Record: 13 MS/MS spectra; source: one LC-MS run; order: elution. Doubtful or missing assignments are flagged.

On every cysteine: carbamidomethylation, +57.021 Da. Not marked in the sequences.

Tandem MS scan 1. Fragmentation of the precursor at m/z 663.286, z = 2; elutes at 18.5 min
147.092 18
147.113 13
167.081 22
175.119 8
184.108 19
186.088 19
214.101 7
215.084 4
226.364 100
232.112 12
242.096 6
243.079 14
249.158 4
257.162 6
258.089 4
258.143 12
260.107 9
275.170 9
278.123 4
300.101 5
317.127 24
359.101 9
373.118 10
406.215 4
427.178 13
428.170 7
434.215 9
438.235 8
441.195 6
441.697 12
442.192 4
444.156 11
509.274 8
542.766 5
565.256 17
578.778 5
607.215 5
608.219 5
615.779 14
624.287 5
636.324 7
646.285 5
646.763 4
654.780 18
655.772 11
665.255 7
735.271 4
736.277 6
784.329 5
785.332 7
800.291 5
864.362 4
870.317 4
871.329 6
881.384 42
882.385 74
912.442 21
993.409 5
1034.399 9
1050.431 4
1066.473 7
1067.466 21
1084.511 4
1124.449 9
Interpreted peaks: 147.113 (y1 +K) | 275.170 (y2 +Q) | 438.235 (y3 +Y) | 509.274 (y4 +A) | 784.329 (y6 +CD) | 881.384 (y7 +P) | 441.195 (y7^2) | 1066.473 (y9 +GQ) | 260.107 (b2 +QM) | 317.127 (b3 +G) | 257.162 (y2-H2O) | 258.143 (y2-NH3) | 864.362 (y7-NH3) | 242.096 (b2-H2O) | 243.079 (b2-NH3) | 300.101 (b3-NH3) | 427.178 (b4-H2O) | 870.317 (b8-H2O) | 232.112 (a2) | 654.780 (precursor-NH3^2) | 373.118 (int PCD) | 444.156 (int PCDA) | 607.215 (int PCDAY)
Candidate peptides:
1. QMGQPCDAYQK (prob. 99%)

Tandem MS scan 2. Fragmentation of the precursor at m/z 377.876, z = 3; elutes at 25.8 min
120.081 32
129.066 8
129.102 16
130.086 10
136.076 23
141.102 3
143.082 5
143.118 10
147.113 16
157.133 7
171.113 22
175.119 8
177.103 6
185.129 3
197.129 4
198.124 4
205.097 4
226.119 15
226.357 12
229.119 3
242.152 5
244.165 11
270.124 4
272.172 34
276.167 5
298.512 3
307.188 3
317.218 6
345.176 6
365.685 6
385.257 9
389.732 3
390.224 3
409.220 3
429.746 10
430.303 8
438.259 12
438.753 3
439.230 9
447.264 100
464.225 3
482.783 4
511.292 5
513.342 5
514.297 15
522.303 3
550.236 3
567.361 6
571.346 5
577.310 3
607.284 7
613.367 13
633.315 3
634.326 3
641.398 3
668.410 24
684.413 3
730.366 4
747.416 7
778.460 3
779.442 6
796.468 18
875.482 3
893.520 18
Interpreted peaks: 147.113 (y1 +K) | 634.326 (y5) | 747.416 (y6 +L) | 875.482 (y7 +Q) | 129.102 (y1-H2O) | 130.086 (y1-NH3) | 730.366 (y6-NH3) | 120.081 (b2-H2O^2)
Candidate peptides:
1. KQQLQMEVK (prob. 60%)

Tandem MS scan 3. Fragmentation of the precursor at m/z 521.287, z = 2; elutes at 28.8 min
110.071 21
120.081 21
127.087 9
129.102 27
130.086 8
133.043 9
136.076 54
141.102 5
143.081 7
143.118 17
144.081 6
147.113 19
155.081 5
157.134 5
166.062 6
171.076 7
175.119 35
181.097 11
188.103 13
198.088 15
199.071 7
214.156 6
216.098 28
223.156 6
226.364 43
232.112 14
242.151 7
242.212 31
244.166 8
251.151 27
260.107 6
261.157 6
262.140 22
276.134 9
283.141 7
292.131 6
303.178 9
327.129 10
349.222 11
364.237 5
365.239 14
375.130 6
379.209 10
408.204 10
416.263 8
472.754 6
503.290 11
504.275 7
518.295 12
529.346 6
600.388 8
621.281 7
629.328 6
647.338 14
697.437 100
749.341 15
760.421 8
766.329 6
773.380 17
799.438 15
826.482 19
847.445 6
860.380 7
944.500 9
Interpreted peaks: 175.119 (y1 +R) | 303.178 (y2 +Q) | 416.263 (y3 +L) | 529.346 (y4 +L) | 600.388 (y5 +A) | 697.437 (y6 +P) | 349.222 (y6^2) | 826.482 (y7 +E) | 216.098 (b2 +NT) | 198.088 (b2-H2O) | 199.071 (b2-NH3) | 327.129 (b3-H2O) | 188.103 (a2)
Candidate peptides:
1. NTEPALLQR (prob. 99%)

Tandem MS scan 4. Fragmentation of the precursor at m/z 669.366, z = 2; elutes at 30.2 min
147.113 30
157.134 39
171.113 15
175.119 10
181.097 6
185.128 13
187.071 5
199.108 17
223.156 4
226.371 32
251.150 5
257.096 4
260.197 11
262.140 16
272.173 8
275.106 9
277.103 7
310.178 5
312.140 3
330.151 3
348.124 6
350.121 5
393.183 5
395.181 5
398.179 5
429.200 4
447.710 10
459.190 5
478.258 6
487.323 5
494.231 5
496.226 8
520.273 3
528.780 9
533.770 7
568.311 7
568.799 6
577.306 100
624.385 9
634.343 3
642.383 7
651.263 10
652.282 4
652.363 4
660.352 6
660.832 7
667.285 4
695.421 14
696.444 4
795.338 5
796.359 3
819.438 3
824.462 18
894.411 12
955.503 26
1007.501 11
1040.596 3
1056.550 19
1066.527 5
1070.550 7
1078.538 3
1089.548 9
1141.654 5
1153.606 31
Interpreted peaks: 147.113 (y1 +K) | 260.197 (y2 +I) | 487.323 (y4 +QV) | 624.385 (y5 +H) | 695.421 (y6 +A) | 824.462 (y7 +E) | 955.503 (y8 +M) | 478.258 (y8^2) | 1056.550 (y9 +T) | 528.780 (y9^2) | 1153.606 (y10 +P) | 577.306 (y10^2) | 185.128 (b2 +AL) | 1078.538 (b10) | 157.134 (a2) | 171.113 (int PT-CO) | 181.097 (int PT-H2O) | 199.108 (int PT) | 312.140 (int PTM-H2O) | 330.151 (int PTM) | 459.190 (int PTME) | 667.285 (int PTMEAH)
Candidate peptides:
1. ALPTMEAHQVIK (prob. 99%)

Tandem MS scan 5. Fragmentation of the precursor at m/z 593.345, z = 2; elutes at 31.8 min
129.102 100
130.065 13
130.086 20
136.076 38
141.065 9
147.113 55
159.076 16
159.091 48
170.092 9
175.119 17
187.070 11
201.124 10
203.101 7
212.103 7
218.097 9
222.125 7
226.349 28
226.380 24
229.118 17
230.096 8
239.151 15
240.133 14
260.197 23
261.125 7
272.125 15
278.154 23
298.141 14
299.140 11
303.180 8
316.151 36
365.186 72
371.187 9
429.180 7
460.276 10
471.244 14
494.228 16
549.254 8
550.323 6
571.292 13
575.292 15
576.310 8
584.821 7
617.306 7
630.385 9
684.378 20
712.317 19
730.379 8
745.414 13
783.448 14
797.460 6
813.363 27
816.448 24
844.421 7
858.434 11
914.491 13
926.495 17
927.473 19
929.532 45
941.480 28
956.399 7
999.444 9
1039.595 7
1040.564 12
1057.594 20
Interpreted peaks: 147.113 (y1 +K) | 260.197 (y2 +L) | 460.276 (y4 +AE) | 630.385 (y6 +AV) | 745.414 (y7 +D) | 816.448 (y8 +A) | 929.532 (y9 +L) | 1057.594 (y10 +Q) | 797.460 (b8) | 926.495 (b9 +E) | 1039.595 (b10 +L) | 129.102 (y1-H2O) | 130.086 (y1-NH3) | 1040.564 (y10-NH3) | 239.151 (b2-H2O) | 240.133 (b2-NH3)
Candidate peptides:
1. KQLADAVAELK (prob. 99%)

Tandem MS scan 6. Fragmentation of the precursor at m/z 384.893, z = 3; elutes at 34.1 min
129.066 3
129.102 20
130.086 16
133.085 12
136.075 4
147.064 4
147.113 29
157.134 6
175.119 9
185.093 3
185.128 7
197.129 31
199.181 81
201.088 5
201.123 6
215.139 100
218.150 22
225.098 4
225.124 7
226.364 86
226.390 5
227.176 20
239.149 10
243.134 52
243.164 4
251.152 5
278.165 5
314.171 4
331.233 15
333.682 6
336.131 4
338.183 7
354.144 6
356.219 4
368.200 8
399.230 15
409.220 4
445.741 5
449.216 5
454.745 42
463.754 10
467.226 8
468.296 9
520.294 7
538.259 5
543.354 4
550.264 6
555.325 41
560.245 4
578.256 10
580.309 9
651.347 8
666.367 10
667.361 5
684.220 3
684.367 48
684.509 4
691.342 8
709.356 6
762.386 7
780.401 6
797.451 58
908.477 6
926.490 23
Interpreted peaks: 147.113 (y1 +K) | 218.150 (y2 +A) | 331.233 (y3 +L) | 468.296 (y4 +H) | 555.325 (y5 +S) | 278.165 (y5^2) | 684.367 (y6 +E) | 797.451 (y7 +L) | 399.230 (y7^2) | 926.490 (y8 +E) | 463.754 (y8^2) | 520.294 (y9^2 +L) | 227.176 (b2 +IL) | 356.219 (b3 +E) | 129.102 (y1-H2O) | 130.086 (y1-NH3) | 201.123 (y2-NH3) | 333.682 (y6-H2O^2) | 908.477 (y8-H2O) | 454.745 (y8-H2O^2) | 667.361 (b6-H2O) | 199.181 (a2) | 157.134 (int LA-CO) | 185.128 (int LA) | 215.139 (int LE-CO) | 225.098 (int SH) | 225.124 (int LE-H2O) | 243.134 (int LE) | 251.152 (int HL) | 336.131 (int ESH-H2O) | 338.183 (int SHL) | 354.144 (int ESH) | 409.220 (int SHLA) | 467.226 (int LESH)
Candidate peptides:
1. ILELESHLAK (prob. 99%)

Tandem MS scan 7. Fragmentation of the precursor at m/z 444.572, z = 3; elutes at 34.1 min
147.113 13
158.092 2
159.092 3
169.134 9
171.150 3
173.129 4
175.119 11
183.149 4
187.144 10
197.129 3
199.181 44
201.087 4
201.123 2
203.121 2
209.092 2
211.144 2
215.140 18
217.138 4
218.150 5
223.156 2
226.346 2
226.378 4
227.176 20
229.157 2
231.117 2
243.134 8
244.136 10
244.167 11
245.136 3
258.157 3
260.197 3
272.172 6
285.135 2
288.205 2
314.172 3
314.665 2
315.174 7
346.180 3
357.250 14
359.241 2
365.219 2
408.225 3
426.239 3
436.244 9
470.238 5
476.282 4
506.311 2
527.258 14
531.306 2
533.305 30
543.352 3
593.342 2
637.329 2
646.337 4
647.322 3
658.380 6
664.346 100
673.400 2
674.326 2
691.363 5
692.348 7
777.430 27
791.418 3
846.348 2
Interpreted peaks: 147.113 (y1 +K) | 260.197 (y2 +L) | 357.250 (y3 +P) | 543.352 (y5 +SV) | 658.380 (y6 +D) | 258.157 (b2 +RT) | 470.238 (b4 +PD) | 527.258 (b5 +G) | 674.326 (b6 +F) | 646.337 (a6)
Candidate peptides:
1. RTPDGFDSVPLK (prob. 90%)

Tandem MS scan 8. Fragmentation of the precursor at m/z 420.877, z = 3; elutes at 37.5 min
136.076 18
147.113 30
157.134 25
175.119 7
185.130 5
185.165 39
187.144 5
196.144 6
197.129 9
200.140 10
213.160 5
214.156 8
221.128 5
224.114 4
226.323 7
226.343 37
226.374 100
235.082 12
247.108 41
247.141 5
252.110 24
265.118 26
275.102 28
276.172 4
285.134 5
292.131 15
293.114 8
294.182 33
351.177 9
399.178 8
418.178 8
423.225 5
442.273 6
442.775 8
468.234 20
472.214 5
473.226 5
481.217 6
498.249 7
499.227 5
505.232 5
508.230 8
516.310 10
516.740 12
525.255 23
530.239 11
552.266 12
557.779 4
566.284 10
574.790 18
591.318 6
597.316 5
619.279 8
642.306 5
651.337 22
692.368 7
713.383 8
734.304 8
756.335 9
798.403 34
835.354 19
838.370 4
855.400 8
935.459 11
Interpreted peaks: 175.119 (y1 +R) | 472.214 (y3 +CH) | 619.279 (y4 +F) | 734.304 (y5 +D) | 835.354 (y6 +T) | 418.178 (y6^2) | 185.130 (b2 +AL) | 530.239 (y8-NH3^2) | 157.134 (a2)
Candidate peptides:
1. ALQITDFCHR (prob. 90%)
Looks chimeric with: LVNHFVEEFK (3+), giving 147.113 (y1) | 213.160 (b2) | 294.182 (y2) | 423.225 (y3) | 552.266 (y4) | 651.337 (y5) | 798.403 (y6) | 935.459 (y7)

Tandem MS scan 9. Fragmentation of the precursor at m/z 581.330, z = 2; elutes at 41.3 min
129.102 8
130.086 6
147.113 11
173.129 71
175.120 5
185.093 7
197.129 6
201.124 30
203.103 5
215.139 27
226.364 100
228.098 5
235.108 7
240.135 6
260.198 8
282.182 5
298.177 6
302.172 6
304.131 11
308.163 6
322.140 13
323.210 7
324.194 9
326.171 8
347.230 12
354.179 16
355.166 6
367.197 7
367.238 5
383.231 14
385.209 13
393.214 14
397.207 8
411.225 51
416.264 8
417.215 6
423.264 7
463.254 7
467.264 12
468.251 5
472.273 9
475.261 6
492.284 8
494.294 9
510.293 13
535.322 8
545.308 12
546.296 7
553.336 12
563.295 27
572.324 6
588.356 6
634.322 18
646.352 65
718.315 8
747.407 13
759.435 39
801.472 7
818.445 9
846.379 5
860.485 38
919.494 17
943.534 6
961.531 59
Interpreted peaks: 175.120 (y1 +R) | 416.264 (y3 +LQ) | 545.308 (y4 +E) | 646.352 (y5 +T) | 759.435 (y6 +I) | 860.485 (y7 +T) | 961.531 (y8 +T) | 201.124 (b2 +SL) | 302.172 (b3 +T) | 943.534 (y8-H2O) | 472.273 (y8-H2O^2) | 385.209 (b4-H2O) | 173.129 (a2) | 572.324 (precursor-H2O^2)
Candidate peptides:
1. SLTTITELQR (prob. 99%)
Looks chimeric with: EITALAPSTMK (2+), giving 147.113 (y1) | 634.322 (y6) | 747.407 (y7) | 818.445 (y8) | 919.494 (y9)

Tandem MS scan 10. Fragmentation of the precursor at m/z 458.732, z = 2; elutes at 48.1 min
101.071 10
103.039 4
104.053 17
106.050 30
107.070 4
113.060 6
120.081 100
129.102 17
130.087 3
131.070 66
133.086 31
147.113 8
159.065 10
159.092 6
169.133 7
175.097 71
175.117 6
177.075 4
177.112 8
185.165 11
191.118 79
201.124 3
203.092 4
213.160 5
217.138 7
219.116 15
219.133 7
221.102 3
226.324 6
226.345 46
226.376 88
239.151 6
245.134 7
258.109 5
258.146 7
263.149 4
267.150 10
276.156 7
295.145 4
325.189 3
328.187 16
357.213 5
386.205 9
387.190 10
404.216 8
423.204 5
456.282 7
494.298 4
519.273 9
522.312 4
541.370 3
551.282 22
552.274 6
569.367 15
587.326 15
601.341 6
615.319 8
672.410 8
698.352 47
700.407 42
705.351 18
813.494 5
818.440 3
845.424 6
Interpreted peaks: 147.113 (y1 +K) | 276.156 (y2 +E) | 404.216 (y3 +Q) | 551.282 (y4 +F) | 698.352 (y5 +F) | 845.424 (y6 +F) | 219.116 (b2 +AF) | 129.102 (y1-H2O) | 130.087 (y1-NH3) | 258.146 (y2-H2O) | 386.205 (y3-H2O) | 387.190 (y3-NH3) | 191.118 (a2) | 423.204 (int FFQ) | 101.071 (immonium Q) | 120.081 (immonium F)
Candidate peptides:
1. AFFFQEK (prob. 99%)

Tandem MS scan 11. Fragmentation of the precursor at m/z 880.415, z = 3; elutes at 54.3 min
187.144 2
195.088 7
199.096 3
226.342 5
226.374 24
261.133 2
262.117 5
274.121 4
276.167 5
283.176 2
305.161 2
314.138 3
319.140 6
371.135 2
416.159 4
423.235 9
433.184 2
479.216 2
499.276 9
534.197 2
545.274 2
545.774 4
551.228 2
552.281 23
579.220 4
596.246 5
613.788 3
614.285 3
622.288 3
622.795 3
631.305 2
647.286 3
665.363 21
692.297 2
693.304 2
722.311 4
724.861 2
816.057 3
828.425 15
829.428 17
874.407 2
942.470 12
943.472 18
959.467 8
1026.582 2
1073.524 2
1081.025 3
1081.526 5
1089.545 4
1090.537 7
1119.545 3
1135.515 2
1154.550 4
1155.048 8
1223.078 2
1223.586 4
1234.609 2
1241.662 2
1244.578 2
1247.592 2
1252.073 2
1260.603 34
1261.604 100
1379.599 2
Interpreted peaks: 724.861 (y13^2) | 959.467 (y17^2) | 1081.025 (y19^2 +GW) | 1154.550 (y20^2 +F) | 1223.078 (y21^2 +H) | 195.088 (b2 +HG) | 479.216 (b4 +HF) | 722.311 (b6 +GW) | 314.138 (b3-H2O) | 874.407 (precursor-H2O^3) | 1081.526 (y19^2 M+1) | 1155.048 (y20^2 M+1) | 1223.586 (y21^2 M+1)
Candidate peptides:
1. HGHFGWPGWEMGPPGNWSPRPPR (prob. 90%)

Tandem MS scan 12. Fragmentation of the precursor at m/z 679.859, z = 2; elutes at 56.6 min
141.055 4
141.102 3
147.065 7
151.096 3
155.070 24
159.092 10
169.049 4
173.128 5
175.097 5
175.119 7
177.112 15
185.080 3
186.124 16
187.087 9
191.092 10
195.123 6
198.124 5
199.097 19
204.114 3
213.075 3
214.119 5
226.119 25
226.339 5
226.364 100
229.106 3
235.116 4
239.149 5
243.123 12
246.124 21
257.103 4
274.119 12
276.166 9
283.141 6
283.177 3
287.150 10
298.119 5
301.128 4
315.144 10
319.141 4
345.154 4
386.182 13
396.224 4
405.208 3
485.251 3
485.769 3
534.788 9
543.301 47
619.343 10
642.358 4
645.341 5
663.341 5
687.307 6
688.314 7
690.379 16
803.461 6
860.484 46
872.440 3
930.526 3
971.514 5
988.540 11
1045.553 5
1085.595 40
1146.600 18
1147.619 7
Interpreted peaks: 175.119 (y1 +R) | 276.166 (y2 +T) | 405.208 (y3 +E) | 619.343 (y5 +TL) | 690.379 (y6 +A) | 803.461 (y7 +L) | 860.484 (y8 +G) | 988.540 (y9 +Q) | 1085.595 (y10 +P) | 543.301 (y10^2) | 274.119 (b2 +SW) | 971.514 (y9-NH3) | 485.769 (y9-H2O^2) | 534.788 (y10-NH3^2) | 246.124 (a2) | 283.141 (int PQG) | 396.224 (int PQGL) | 159.092 (immonium W)
Candidate peptides:
1. SWPQGLATLETR (prob. 99%)

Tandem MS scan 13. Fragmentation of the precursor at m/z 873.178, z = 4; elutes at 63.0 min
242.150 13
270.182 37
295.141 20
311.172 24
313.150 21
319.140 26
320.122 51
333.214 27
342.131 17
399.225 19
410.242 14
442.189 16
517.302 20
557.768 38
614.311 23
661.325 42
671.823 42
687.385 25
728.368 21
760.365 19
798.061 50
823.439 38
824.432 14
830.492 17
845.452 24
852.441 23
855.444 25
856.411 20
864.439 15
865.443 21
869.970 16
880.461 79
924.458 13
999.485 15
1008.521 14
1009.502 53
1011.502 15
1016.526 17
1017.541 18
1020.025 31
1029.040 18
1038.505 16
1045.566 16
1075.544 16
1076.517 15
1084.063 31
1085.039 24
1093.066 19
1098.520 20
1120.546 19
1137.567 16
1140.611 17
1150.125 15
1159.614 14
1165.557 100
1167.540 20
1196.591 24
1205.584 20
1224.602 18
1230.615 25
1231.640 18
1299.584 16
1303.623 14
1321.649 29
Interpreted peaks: 333.214 (y3 +SVK) | 823.439 (y7) | 880.461 (y8 +G) | 1009.502 (y9 +E) | 1137.567 (y10 +Q) | 1224.602 (y11 +S) | 1321.649 (y12 +P) | 661.325 (y12^2) | 270.182 (b3 +GLV) | 399.225 (b4 +E) | 1085.039 (b21^2) | 1120.546 (y10-NH3) | 1076.517 (b21-NH3^2) | 295.141 (int PSQ-H2O) | 311.172 (int PVN) | 313.150 (int PSQ) | 410.242 (int PVNV)
Candidate peptides:
1. GLVEPVNVVDNGDGTHTVTYTPSQEGPYMVSVK (prob. 90%)

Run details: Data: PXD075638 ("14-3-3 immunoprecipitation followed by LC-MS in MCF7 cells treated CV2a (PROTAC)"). The sample derives from Homo sapiens. Conditions of this sample: strain: MCF7; material: cells; extract: pan-14-3-3 immunoprecipitation. Digestion: trypsin. The mass spectrometer used was Orbitrap Exploris 480, with HCD as the fragmentation method.